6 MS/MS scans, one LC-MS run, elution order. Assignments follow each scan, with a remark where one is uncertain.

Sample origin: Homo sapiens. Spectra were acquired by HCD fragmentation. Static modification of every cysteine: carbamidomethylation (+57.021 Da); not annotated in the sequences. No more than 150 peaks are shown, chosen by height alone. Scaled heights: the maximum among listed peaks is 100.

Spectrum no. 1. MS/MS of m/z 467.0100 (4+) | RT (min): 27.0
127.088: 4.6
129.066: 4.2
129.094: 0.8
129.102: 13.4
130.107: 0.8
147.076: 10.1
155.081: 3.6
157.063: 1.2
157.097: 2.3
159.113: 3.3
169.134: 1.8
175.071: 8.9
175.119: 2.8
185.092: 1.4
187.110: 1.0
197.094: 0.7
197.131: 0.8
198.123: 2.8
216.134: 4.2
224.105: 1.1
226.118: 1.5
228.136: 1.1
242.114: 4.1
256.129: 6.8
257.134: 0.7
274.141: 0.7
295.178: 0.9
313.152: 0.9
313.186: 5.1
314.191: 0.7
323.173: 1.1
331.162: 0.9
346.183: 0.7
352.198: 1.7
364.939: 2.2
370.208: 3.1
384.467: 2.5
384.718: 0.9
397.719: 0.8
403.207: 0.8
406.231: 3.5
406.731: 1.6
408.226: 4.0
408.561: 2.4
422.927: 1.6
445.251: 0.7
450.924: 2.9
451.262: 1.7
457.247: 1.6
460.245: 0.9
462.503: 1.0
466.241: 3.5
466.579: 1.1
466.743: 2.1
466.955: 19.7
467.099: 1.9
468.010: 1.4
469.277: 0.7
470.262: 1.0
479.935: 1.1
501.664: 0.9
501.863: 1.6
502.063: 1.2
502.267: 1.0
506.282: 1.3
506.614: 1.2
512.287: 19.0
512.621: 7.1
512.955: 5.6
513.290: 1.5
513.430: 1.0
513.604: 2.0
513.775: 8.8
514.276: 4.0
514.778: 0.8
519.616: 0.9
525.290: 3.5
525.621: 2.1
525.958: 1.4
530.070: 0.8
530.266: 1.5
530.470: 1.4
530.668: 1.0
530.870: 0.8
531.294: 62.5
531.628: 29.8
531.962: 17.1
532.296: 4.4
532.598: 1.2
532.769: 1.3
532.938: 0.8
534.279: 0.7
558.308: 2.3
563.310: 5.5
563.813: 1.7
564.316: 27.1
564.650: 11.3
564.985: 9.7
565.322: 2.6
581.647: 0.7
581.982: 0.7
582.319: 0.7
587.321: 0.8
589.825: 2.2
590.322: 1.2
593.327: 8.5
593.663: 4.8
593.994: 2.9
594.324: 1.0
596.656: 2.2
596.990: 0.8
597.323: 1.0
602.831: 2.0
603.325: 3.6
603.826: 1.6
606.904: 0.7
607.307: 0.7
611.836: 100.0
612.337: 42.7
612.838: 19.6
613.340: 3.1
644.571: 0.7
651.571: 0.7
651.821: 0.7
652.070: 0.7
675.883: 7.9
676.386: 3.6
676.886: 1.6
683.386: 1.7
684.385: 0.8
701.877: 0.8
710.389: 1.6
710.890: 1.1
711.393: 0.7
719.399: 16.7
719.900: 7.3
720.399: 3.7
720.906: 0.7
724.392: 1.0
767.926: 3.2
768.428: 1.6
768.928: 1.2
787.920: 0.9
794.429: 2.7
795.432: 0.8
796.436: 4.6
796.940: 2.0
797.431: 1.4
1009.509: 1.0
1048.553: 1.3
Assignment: SSVGPSKPVSQPRRNIVG
Chance of being right: 60%
Annotated peaks:
147.08 → a2+
157.06 → b2-H2O+
157.10 → y2-H2O+
175.07 → b2+
256.13 → b3-H2O+
257.13 → b3-H2O+ isotope
274.14 → b3+
313.15 → b4-H2O+
331.16 → b4+
462.50 → precursor-H2O++++
564.32 → b16+++
564.65 → b16+++ isotope
564.99 → b16+++ 2nd isotope
565.32 → b16+++ 3rd isotope

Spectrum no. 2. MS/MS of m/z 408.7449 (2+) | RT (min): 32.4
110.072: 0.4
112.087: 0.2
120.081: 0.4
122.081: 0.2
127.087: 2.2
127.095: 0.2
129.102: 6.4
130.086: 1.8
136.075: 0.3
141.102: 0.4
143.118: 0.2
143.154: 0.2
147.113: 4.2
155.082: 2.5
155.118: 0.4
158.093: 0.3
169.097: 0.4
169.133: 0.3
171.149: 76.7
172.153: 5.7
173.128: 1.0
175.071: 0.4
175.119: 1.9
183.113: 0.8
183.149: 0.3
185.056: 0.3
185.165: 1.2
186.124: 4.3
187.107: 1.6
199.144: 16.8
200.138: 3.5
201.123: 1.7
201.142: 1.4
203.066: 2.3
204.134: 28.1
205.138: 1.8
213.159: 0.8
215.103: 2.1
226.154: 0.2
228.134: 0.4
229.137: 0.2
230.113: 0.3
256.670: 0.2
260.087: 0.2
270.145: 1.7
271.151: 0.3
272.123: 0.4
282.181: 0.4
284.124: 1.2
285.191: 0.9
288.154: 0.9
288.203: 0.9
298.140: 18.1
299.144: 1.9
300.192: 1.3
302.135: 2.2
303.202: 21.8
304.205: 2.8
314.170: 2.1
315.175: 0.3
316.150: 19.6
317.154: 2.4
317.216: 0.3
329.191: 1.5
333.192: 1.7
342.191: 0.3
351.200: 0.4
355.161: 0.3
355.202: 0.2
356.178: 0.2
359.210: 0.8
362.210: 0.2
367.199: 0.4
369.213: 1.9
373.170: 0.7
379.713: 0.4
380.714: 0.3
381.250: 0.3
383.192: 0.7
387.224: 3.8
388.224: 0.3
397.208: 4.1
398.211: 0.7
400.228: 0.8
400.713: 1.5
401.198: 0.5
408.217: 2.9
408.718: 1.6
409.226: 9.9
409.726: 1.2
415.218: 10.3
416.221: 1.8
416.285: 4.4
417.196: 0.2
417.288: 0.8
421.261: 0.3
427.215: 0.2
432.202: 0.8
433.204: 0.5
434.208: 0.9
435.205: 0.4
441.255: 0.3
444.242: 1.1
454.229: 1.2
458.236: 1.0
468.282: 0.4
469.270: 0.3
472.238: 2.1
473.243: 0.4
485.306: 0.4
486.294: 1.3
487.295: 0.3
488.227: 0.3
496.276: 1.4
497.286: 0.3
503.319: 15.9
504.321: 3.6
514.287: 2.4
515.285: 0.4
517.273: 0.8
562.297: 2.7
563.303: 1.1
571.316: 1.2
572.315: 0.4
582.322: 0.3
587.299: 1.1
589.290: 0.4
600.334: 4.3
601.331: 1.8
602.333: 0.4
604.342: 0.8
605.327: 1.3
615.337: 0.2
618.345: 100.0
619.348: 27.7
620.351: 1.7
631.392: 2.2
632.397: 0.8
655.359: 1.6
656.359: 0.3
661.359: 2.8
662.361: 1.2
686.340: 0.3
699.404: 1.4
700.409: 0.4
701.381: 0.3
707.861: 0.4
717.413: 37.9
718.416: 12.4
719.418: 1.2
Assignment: VVDSLVGK
Chance of being right: 99%
Annotated peaks:
129.10 → y1-H2O+
130.09 → y1-NH3+
147.11 → y1+
171.15 → a2+
172.15 → a2+ isotope
173.13 → SL-CO internal
175.07 → DS-CO internal
183.11 → SL-H2O internal
185.06 → DS-H2O internal
185.17 → LV-CO internal
186.12 → y2-H2O+
187.11 → y2-NH3+
199.14 → b2+
201.12 → SL internal
203.07 → DS internal
204.13 → y2+
205.14 → y2+ isotope
213.16 → LV internal
215.10 → VD internal
282.18 → SLV-H2O internal
284.12 → VDS-H2O internal
285.19 → y3-H2O+
298.14 → DSL-H2O internal
299.14 → DSL-H2O internal isotope
300.19 → SLV internal
302.14 → VDS internal
303.20 → y3+
304.21 → y3+ isotope
314.17 → b3+
315.18 → b3+ isotope
316.15 → DSL internal
317.15 → DSL internal isotope
359.21 → y7++
383.19 → b4-H2O+
400.23 → precursor-NH3++
415.22 → VDSL internal
416.22 → VDSL internal isotope
416.29 → y4+
417.29 → y4+ isotope
485.31 → y5-H2O+
486.29 → y5-NH3+
487.30 → y5-NH3+ isotope
496.28 → b5-H2O+
503.32 → y5+
504.32 → y5+ isotope
514.29 → b5+
515.29 → b5+ isotope
600.33 → y6-H2O+
618.35 → y6+
619.35 → y6+ isotope
620.35 → y6+ 2nd isotope
699.40 → y7-H2O+
700.41 → y7-H2O+ isotope
717.41 → y7+
718.42 → y7+ isotope
719.42 → y7+ 2nd isotope

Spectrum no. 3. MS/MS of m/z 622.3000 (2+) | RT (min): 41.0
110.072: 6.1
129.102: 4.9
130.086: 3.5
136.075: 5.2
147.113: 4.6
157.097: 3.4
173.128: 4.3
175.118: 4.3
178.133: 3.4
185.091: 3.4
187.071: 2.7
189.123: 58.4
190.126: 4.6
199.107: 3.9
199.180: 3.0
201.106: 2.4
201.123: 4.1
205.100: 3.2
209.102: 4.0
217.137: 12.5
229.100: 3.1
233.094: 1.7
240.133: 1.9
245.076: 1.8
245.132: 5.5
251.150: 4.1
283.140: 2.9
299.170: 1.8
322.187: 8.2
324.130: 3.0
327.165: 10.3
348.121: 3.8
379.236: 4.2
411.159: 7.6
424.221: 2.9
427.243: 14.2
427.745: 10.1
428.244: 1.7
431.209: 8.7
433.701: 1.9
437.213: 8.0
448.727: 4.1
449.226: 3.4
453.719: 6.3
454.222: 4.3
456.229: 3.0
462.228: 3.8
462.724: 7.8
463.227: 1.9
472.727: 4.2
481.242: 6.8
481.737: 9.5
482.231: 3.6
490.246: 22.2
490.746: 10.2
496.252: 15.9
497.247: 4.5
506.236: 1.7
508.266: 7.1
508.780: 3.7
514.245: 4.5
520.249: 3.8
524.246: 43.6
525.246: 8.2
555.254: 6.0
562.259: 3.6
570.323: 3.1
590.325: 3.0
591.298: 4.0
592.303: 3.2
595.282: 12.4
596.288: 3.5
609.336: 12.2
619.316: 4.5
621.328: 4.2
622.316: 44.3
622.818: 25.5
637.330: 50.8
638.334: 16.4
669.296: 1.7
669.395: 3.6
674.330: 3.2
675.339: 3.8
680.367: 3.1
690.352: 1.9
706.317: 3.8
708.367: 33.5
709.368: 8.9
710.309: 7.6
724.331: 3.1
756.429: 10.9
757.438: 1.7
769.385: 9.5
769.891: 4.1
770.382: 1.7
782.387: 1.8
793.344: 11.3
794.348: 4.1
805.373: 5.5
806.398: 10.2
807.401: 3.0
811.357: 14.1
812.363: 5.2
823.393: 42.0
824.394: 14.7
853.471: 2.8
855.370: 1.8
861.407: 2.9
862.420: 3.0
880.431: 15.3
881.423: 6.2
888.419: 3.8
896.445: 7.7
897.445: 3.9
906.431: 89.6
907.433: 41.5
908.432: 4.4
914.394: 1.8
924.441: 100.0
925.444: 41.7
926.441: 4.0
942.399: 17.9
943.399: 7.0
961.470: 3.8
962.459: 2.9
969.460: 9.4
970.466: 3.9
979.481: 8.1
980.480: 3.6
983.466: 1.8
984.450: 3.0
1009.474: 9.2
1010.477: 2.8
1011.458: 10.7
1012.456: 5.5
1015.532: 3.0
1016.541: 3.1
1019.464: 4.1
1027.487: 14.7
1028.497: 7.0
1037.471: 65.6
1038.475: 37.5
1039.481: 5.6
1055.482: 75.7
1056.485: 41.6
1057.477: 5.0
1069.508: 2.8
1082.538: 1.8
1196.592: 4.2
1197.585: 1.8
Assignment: [Carbamyl]-YLTDLYEQR
Chance of being right: 98%
Annotated peaks:
136.08 → Y immonium
175.12 → y1+
453.72 → y7-H2O++
454.22 → y7-H2O++ isotope
462.72 → y7++
463.23 → y7++ isotope
595.28 → y4+
596.29 → y4+ isotope
690.35 → y5-H2O+
708.37 → y5+
709.37 → y5+ isotope
823.39 → y6+
824.39 → y6+ isotope
906.43 → y7-H2O+
907.43 → y7-H2O+ isotope
908.43 → y7-H2O+ 2nd isotope
924.44 → y7+
925.44 → y7+ isotope
926.44 → y7+ 2nd isotope

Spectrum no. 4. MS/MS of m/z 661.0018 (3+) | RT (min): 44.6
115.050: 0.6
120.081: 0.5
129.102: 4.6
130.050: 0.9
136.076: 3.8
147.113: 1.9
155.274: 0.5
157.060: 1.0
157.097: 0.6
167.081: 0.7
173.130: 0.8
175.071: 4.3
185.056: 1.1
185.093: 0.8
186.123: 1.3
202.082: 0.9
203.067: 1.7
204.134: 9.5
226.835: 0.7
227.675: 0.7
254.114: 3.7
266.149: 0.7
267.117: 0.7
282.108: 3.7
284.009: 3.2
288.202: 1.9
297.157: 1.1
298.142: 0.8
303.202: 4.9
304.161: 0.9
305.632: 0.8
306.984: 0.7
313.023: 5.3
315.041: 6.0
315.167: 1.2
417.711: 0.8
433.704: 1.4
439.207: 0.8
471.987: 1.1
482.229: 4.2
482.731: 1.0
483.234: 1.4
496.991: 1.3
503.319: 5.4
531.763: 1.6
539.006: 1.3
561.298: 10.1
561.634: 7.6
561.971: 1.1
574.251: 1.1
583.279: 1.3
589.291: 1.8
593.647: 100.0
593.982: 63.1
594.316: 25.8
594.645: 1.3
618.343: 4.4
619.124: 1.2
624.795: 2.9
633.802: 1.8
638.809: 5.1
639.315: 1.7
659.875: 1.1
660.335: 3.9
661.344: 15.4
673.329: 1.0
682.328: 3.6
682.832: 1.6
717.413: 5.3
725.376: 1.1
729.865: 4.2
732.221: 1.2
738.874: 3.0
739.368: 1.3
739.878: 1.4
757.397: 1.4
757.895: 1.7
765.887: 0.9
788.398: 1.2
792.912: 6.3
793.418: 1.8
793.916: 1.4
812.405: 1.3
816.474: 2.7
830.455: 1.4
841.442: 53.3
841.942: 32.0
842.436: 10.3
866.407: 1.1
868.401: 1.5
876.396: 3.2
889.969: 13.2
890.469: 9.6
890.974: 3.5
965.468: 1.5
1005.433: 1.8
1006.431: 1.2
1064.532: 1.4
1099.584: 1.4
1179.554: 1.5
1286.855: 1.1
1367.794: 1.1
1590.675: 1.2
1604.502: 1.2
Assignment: DSPPAEREPGEVVDSLVGK
Chance of being right: 99%
Annotated peaks:
129.10 → y1-H2O+
147.11 → y1+
175.07 → a2+
185.06 → b2-H2O+
186.12 → y2-H2O+
203.07 → b2+
204.13 → y2+
266.15 → PPA internal
282.11 → b3-H2O+
298.14 → PAE internal
303.20 → y3+
503.32 → y5+
561.30 → y16+++
561.63 → y16+++ isotope
561.97 → y16+++ 2nd isotope
574.25 → b11-H2O++
583.28 → PAERE internal
593.65 → y17+++
593.98 → y17+++ isotope
594.32 → y17+++ 2nd isotope
594.65 → y17+++ 3rd isotope
618.34 → y6+
673.33 → b13-H2O++
682.33 → b13++
682.83 → b13++ isotope
717.41 → y7+
757.40 → y14++
757.90 → y14++ isotope
792.91 → y15++
793.42 → y15++ isotope
793.92 → y15++ 2nd isotope
841.44 → y16++
841.94 → y16++ isotope
889.97 → y17++
890.47 → y17++ isotope
890.97 → y17++ 2nd isotope

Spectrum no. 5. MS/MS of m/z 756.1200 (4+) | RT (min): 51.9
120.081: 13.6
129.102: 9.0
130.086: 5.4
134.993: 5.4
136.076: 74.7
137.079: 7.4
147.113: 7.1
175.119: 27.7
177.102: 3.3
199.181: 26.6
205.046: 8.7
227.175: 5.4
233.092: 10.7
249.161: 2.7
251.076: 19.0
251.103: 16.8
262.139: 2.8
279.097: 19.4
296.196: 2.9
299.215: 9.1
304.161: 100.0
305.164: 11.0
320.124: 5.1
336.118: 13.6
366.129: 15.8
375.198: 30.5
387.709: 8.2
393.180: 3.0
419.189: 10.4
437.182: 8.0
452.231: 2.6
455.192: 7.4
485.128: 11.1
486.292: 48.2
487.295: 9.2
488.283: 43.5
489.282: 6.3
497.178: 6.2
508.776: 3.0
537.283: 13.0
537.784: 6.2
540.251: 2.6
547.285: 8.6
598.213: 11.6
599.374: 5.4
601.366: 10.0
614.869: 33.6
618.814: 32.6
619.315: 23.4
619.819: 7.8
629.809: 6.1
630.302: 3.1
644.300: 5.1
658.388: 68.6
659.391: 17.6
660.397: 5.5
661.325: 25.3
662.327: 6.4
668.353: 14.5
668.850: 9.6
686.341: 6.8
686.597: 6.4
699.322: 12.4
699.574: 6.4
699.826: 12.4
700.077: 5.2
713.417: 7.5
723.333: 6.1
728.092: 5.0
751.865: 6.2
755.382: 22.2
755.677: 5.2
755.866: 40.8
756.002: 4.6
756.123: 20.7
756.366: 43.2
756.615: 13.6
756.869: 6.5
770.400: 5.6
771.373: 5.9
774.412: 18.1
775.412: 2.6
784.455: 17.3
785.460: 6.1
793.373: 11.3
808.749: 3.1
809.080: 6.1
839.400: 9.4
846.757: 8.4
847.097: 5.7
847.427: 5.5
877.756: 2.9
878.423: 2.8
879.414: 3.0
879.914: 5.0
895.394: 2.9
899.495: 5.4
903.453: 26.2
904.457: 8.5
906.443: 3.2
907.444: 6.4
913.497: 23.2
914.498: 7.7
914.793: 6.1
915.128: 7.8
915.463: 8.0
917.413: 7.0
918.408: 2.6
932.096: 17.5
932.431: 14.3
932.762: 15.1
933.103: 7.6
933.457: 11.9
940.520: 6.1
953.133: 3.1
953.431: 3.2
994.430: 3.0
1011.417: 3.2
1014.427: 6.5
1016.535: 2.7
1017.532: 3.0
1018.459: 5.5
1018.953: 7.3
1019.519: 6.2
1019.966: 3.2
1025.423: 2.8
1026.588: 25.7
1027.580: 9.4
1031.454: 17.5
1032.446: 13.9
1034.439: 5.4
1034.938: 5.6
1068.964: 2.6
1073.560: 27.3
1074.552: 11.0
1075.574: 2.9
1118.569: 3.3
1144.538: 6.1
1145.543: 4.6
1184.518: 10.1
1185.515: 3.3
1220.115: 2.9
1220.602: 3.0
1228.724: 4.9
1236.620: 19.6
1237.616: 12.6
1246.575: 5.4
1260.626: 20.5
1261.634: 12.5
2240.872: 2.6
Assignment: NPSLYLIKYDGFDCVYGLELNKDER
Chance of being right: 99%
Annotated peaks:
120.08 → F immonium
136.08 → Y immonium
137.08 → Y immonium isotope
175.12 → y1+
304.16 → y2+
305.16 → y2+ isotope
320.12 → DGF internal
336.12 → YDG internal
387.71 → y6++
419.19 → y3+
452.23 → y7++
508.78 → y8++
537.28 → y9++
537.78 → y9++ isotope
547.29 → y4+
618.81 → y10++
619.32 → y10++ isotope
619.82 → y10++ 2nd isotope
644.30 → y5-NH3+
661.33 → y5+
662.33 → y5+ isotope
668.35 → y11++
668.85 → y11++ isotope
751.87 → precursor-NH3++++
756.12 → precursor++++
774.41 → y6+
775.41 → y6+ isotope
879.41 → y14++
879.91 → y14++ isotope
903.45 → y7+
904.46 → y7+ isotope
1016.54 → y8+
1017.53 → y8+ isotope
1073.56 → y9+
1075.57 → b9-NH3+
1236.62 → y10+
1237.62 → y10+ isotope

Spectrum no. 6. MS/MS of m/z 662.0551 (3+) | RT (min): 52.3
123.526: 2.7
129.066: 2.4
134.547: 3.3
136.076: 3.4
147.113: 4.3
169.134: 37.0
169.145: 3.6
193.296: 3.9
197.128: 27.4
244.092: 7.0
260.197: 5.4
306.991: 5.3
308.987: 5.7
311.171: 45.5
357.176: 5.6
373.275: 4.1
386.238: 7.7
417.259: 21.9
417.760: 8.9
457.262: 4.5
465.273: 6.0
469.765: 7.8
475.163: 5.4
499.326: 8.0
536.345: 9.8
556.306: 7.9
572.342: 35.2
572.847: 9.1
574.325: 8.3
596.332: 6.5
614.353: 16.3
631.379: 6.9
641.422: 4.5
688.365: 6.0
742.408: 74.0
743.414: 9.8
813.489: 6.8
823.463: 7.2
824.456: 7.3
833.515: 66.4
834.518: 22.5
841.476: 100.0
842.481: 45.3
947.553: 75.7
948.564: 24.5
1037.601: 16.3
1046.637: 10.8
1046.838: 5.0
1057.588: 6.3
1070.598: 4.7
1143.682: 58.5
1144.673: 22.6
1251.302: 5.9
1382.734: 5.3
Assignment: KGTVLDQVPVNPSLYLIK
Chance of being right: 99%
Annotated peaks:
136.08 → Y immonium
147.11 → y1+
169.13 → VP-CO internal
197.13 → VP internal
244.09 → DQ internal
260.20 → y2+
311.17 → PVN internal
357.18 → LDQ internal
373.28 → y3+
386.24 → b4+
417.26 → y7++
417.76 → y7++ isotope
465.27 → y8-H2O++
469.77 → b9++
499.33 → b5+
536.35 → y4+
572.34 → y10++
572.85 → y10++ isotope
574.33 → PSLYL internal
596.33 → b6-H2O+
614.35 → b6+
742.41 → b7+
743.41 → b7+ isotope
823.46 → b8-H2O+
824.46 → b8-NH3+
833.52 → y7+
834.52 → y7+ isotope
841.48 → b8+
842.48 → b8+ isotope
947.55 → y8+
948.56 → y8+ isotope
1037.60 → b10+
1046.64 → y9+
1143.68 → y10+